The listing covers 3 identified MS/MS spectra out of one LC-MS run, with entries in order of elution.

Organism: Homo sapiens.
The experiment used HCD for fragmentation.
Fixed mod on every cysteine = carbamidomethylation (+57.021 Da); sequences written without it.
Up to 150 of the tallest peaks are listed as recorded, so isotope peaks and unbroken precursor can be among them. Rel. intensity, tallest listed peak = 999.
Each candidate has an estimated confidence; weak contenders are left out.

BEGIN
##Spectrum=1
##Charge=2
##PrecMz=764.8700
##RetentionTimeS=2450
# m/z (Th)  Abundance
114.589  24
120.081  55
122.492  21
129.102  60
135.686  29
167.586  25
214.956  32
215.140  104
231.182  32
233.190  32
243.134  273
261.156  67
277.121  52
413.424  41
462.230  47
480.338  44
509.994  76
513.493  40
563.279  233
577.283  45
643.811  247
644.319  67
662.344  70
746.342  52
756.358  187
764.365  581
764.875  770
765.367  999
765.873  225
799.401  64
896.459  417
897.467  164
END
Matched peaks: 261.156 is y2 | 462.230 is y4 | 563.279 is y5 | 662.344 is y6 | 799.401 is y7 | 896.459 is y8 | 643.811 is y11++ | 243.134 is b2 | 129.102 is y1-H2O | 215.140 is a2 | 756.358 is parent-NH3++ | 764.875 is parent++ | 120.081 is imm. F | 897.467 is y8 13C
Assignment: LEFENPHVTSNNK
Confidence: 0.90
Formula: C66H101N19O23; Precursor mass error: -4.1 ppm; Protein match: Intraflagellar transport protein 22 homolog (IFT22, Q9H7X7); Residues: 41-53

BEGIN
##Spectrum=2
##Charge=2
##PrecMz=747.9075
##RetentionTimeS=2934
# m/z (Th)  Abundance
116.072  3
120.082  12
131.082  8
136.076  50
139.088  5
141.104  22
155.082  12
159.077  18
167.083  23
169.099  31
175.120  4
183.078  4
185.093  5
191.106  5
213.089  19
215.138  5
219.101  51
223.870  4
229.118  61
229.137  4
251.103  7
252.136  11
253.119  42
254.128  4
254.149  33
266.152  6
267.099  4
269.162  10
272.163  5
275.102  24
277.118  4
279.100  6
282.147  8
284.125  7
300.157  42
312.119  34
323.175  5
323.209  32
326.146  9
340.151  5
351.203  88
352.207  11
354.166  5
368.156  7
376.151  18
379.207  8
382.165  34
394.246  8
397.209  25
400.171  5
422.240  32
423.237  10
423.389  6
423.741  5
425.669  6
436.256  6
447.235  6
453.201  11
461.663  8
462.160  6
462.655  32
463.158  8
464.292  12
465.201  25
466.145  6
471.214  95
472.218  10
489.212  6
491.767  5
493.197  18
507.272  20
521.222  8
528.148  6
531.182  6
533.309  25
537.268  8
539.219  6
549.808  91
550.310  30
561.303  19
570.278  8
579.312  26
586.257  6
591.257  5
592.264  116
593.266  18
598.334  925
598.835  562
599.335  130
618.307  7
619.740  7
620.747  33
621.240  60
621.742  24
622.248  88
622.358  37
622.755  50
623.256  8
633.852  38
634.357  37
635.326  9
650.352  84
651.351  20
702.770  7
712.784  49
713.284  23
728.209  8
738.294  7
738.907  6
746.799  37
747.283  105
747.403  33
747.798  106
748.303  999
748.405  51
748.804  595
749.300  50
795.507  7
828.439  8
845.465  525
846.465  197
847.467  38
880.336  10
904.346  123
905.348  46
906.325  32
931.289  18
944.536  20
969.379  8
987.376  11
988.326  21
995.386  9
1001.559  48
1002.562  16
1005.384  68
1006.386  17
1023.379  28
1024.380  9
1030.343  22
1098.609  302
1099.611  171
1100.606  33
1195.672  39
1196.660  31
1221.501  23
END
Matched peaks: 175.120 is y1 | 379.207 is y3 | 507.272 is y4 | 635.326 is y5 | 845.465 is y7 | 423.237 is y7++ | 944.536 is y8 | 1001.559 is y9 | 1098.609 is y10 | 549.808 is y10++ | 1195.672 is y11 | 598.334 is y11++ | 633.852 is y12++ | 229.118 is b2 | 300.157 is b3 | 397.209 is b4 | 650.352 is b7 | 618.307 is y5-NH3 | 828.439 is y7-NH3 | 282.147 is b3-H2O | 272.163 is a3 | 622.358 is a7 | 738.907 is parent-H2O++ | 141.104 is int AP-CO | 155.082 is int PG | 169.099 is int AP | 252.136 is int PPG | 254.149 is int PGV | 266.152 is int APP | 284.125 is int DAP | 323.175 is int APPG | 351.203 is int PPGV | 464.292 is int PGVPL | 120.082 is imm. F | 352.207 is int PPGV 13C | 423.741 is y7++ 13C | 550.310 is y10++ 13C | 598.835 is y11++ 13C | 599.335 is y11++ 13C2 | 634.357 is y12++ 13C | 651.351 is b7 13C | 846.465 is y7 13C | 847.467 is y7 13C2 | 1002.562 is y9 13C | 1099.611 is y10 13C | 1100.606 is y10 13C2
Assignment: LDAPPGVPLQQGFR
Confidence: 0.99
Formula: C68H107N19O19; Precursor mass error: +0.9 ppm; Protein match: Doublesex- and mab-3-related transcription factor B1 (DMRTB1, Q96MA1); Residues: 225-238

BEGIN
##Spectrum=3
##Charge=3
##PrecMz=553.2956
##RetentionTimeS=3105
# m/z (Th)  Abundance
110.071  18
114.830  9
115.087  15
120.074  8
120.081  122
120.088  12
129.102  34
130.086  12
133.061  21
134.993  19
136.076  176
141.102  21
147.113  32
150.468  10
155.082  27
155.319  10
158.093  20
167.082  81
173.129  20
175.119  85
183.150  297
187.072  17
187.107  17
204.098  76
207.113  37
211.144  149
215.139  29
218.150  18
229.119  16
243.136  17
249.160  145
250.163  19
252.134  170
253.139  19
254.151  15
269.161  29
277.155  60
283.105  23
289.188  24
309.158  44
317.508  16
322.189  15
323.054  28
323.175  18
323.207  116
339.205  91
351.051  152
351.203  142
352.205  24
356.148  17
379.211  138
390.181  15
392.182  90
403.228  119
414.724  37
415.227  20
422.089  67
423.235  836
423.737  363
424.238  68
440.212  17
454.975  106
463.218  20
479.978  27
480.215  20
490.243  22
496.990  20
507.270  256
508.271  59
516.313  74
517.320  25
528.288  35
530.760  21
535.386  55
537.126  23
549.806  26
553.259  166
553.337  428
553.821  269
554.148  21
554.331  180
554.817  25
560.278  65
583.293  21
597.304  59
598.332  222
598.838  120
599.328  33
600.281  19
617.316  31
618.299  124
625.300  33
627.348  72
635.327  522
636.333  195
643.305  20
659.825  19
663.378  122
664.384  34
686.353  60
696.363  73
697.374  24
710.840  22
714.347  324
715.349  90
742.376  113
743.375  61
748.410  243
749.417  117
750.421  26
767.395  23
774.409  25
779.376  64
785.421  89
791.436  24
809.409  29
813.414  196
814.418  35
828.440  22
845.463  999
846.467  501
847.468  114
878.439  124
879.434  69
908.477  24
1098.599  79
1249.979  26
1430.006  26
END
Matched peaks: 175.119 is y1 | 322.189 is y2 | 379.211 is y3 | 507.270 is y4 | 635.327 is y5 | 748.410 is y6 | 845.463 is y7 | 423.235 is y7++ | 1098.599 is y10 | 549.806 is y10++ | 598.332 is y11++ | 277.155 is b2 | 392.182 is b3 | 463.218 is b4 | 560.278 is b5 | 714.347 is b7 | 813.414 is b8 | 158.093 is y1-NH3 | 490.243 is y4-NH3 | 618.299 is y5-NH3 | 828.440 is y7-NH3 | 414.724 is y7-NH3++ | 249.160 is a2 | 686.353 is a7 | 785.421 is a8 | 155.082 is int PG | 183.150 is int PL-CO | 187.072 is int DA | 211.144 is int PL | 229.119 is int LD | 252.134 is int PPG | 254.151 is int PGV | 339.205 is int PLQ | 351.203 is int PPGV | 120.081 is imm. F | 136.076 is imm. Y | 250.163 is a2 13C | 253.139 is int PPG 13C | 352.205 is int PPGV 13C | 415.227 is y7-NH3++ 13C | 423.737 is y7++ 13C | 424.238 is y7++ 13C2 | 508.271 is y4 13C | 598.838 is y11++ 13C | 636.333 is y5 13C | 715.349 is b7 13C | 749.417 is y6 13C | 750.421 is y6 13C2 | 814.418 is b8 13C | 846.467 is y7 13C | 847.468 is y7 13C2
Assignment: YLDAPPGVPLQQGFR
Confidence: 0.99
Formula: C77H116N20O21; Precursor mass error: +1.6 ppm; Protein match: Doublesex- and mab-3-related transcription factor B1 (DMRTB1, Q96MA1); Residues: 224-238